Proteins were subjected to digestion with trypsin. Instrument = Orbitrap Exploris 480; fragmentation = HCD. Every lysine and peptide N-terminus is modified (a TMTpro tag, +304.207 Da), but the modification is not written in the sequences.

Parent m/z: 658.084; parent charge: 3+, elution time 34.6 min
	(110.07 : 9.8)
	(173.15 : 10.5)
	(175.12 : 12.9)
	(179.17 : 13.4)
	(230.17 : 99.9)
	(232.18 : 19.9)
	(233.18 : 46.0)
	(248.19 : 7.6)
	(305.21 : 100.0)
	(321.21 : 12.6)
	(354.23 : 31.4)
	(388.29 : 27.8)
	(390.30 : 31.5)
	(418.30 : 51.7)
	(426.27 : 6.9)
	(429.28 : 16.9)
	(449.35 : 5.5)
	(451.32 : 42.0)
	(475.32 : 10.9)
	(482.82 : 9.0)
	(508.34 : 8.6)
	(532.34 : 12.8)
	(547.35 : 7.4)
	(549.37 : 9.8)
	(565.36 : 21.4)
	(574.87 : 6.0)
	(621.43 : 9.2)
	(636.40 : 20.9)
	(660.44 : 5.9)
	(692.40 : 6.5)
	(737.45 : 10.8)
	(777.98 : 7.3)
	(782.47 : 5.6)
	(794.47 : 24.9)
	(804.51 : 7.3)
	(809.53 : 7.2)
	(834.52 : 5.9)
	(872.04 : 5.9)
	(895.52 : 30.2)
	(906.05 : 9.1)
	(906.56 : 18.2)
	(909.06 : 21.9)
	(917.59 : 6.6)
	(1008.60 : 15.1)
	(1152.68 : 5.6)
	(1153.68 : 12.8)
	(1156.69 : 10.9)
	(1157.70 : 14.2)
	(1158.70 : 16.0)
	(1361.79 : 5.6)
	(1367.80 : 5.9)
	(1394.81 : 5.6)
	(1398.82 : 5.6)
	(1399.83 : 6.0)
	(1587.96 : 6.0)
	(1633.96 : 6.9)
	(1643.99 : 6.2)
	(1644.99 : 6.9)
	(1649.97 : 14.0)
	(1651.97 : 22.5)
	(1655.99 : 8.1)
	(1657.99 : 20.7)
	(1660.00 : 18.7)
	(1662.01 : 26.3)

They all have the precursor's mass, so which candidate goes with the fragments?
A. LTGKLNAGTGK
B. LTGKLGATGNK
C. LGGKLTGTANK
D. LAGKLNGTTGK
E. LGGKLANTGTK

Option C: LGGKLTGTANK. Compare the matched b and y ions: 5 for A, 5 for B, 12 for C, 4 for D and 8 for E.

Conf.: 0.99
Annotation: whole tag 305.21, a1 390.30, b1 418.30, y1 451.32, b2 475.32, b4^2 482.82, b3 532.34, y2-H2O 547.35, y2 565.36, y3 636.40, internal-GGKL 660.44, y4 737.45, y10^2 777.98, y5 794.47, y6 895.52, y7 1008.60